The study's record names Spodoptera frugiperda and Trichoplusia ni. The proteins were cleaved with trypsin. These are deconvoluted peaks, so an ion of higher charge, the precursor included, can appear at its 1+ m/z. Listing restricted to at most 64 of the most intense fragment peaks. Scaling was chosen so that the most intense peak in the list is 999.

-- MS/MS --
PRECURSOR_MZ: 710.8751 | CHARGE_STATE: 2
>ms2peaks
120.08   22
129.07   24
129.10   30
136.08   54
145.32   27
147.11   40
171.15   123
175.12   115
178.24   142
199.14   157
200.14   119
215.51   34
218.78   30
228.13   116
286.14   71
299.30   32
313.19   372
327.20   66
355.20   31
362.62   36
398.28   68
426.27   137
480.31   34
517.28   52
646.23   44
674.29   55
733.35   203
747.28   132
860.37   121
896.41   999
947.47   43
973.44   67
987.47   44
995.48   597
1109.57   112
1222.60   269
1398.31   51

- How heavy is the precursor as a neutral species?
  Taking the proton mass 1.00728 off the m/z and then multiplying by 2 gives 1419.736 Da.

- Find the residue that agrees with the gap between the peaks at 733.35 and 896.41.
  The match is tyrosine (Y): gap 163.06, residue mass 163.06.

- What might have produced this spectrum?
  VVNLVYSEVQDR
Reliability: 99%
Runners-up: -

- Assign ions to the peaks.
  Y immonium	136.08
a2	171.15
y1	175.12
b2	199.14
internal-NL-CO	200.14
internal-NL	228.13
b3	313.19
internal-VNL	327.20
a4	398.28
b4	426.27
y4	517.28
y6	733.35
y7	896.41
y8	995.48
y10	1222.60